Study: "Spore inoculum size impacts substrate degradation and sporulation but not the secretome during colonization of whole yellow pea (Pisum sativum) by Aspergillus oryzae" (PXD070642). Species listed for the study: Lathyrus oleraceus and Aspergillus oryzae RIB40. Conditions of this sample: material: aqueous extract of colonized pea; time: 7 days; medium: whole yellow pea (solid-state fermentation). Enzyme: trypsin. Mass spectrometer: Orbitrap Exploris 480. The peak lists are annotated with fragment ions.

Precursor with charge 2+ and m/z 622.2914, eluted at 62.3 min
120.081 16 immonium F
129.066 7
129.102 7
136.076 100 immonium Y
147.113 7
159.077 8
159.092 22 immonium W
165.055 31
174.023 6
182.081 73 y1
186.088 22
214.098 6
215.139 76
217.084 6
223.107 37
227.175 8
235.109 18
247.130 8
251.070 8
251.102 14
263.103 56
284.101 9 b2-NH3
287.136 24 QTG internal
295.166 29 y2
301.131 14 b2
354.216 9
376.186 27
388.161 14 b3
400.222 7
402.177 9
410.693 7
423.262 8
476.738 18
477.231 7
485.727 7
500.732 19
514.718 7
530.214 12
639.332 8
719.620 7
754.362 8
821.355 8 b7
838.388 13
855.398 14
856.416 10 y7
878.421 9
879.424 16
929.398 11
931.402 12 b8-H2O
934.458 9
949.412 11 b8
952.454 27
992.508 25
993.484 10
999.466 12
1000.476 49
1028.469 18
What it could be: {"WNSFQTGQIY": "confident, 99%"}
Backbone bonds with an ion: 5 of 9
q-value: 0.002
Protein match: Inactive AA13 family lytic polysaccharide monooxygenase (AA13, Q2U8Y3)
Location: 261-270
Organism: Aspergillus oryzae
Cleavage: one end was not made by the enzyme